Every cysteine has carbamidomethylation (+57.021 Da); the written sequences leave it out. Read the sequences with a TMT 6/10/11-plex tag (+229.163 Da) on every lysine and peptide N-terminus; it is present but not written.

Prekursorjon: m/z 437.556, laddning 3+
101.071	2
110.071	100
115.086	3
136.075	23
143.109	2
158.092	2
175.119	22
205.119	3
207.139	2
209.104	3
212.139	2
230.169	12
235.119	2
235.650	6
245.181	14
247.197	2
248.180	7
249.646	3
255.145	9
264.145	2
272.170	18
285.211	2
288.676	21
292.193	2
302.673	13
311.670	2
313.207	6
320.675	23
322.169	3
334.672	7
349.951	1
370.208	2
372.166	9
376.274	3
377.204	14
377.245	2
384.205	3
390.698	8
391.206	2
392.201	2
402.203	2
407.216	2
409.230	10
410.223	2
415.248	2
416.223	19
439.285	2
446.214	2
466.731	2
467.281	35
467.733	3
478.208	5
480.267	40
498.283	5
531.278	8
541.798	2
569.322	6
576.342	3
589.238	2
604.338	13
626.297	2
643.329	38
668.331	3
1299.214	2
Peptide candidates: {"M[Oxidation]PGHYAHPR": 0.99}
PTMs: oxidation on M1
Molecular formula: C55[13C]4H88N17[15N]O14S
Monoisotopic mass: 1309.6553 Da
Bond coverage: 7 of 8
Precursor neutral mass: 1309.646 Da
Peak assignments: H immonium at 110.071 | y4 at 480.267 | y5 at 643.329 | b3-CH4SO at 467.281 | Y immonium at 136.075 | y1 at 175.119 | parent-CH4SO+++ at 416.223 | y2 at 272.170 | b1 at 377.204 | b4-CH4SO at 604.338 | whole tag at 230.169 | y3 at 409.230 | y2-NH3 at 255.145 | int HYA at 372.166 | b3 at 531.278 | y6++ at 390.698 | b4++ at 334.672 | y8++ at 467.733 | y5++ at 322.169 | b4 at 668.331 | y3++ at 205.119 | int AH at 209.104 | y1-NH3 at 158.092 | y5-NH3 at 626.297 | y3-NH3 at 392.201 | int HP at 235.119

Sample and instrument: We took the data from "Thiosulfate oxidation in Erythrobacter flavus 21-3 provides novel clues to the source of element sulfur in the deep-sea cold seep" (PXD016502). Sample from Qipengyuania flava. Sample conditions: strain: 21-3; genome: CP032228; material: cells; genotype: wild type; medium: 2216E marine broth in artificial seawater. enzyme=trypsin. Fragmentation: HCD; instrument: Q Exactive Plus.